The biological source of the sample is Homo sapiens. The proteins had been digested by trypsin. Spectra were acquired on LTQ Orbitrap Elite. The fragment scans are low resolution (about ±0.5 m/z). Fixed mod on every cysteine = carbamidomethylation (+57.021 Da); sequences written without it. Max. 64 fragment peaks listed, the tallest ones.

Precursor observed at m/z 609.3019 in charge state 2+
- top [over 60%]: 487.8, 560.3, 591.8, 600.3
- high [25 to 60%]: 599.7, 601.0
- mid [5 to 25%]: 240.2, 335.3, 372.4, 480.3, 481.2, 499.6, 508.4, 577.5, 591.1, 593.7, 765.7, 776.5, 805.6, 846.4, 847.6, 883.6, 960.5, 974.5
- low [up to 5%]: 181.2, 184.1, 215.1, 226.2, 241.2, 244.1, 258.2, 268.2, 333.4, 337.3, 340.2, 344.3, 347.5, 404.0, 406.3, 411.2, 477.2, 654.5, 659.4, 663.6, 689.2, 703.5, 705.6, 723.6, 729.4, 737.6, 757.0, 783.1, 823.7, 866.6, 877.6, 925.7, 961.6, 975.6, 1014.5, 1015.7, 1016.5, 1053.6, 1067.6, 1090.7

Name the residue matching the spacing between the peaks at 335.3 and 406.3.
Difference 71.0, in line with alanine (A) (residue mass 71.0).

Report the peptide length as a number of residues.
12 residues long.

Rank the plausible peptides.
NEPQNATGAPGR[+6.0201] 0.95

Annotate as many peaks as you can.
181.2 -> y1, 335.3 -> y3, 406.3 -> y4, 877.6 -> y9, 974.5 -> y10, 487.8 -> y10++, 244.1 -> b2, 654.5 -> b6, 883.6 -> b9, 226.2 -> b2-H2O, 600.3 -> p-H2O++, 975.6 -> y10 isotope

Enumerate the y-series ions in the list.
y1, y3, y4, y9 and y10.

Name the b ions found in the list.
b2, b6 and b9.

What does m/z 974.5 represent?
The ion observed at m/z 974.5 is y10. It represents the last 10 residues (PQNATGAPGR), charge 1+.